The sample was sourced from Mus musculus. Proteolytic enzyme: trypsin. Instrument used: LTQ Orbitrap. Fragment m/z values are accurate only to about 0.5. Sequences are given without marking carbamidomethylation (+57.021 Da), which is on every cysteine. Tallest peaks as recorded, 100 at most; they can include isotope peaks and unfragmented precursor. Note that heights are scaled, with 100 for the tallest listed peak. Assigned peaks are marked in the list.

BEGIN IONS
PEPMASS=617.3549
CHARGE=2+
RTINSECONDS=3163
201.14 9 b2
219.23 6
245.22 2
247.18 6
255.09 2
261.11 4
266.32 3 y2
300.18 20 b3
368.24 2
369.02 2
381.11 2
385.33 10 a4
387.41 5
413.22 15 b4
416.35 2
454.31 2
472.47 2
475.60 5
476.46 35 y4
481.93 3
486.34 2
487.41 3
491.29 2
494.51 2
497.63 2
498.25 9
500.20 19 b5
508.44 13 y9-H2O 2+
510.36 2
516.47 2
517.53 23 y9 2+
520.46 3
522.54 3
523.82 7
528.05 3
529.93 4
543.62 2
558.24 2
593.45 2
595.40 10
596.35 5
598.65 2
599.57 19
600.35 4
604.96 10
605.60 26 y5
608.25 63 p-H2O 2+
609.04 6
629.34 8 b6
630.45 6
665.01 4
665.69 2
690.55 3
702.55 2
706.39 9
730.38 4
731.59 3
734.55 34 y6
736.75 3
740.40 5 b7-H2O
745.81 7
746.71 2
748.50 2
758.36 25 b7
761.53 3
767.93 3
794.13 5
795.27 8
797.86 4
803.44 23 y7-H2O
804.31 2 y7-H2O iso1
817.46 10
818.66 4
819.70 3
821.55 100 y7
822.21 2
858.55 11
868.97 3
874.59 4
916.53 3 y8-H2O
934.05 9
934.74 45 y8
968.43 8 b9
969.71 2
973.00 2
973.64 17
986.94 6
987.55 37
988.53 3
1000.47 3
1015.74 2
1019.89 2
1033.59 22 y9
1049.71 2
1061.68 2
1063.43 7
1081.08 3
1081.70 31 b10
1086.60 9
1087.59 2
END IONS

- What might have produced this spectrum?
  AEVLSEEPILK(+6.02) (99%)

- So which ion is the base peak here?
  The ion at m/z 821.55 is y7, corresponding to the last 7 residues (SEEPILK), charge 1+.

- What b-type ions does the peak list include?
  b2, b3, b4, b5, b6, b7, b9 and b10.

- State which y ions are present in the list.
  y2, y4, y5, y6, y7, y8 and y9.

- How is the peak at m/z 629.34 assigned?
  The peak at m/z 629.34 is b6: the first 6 residues (AEVLSE), charge 1+.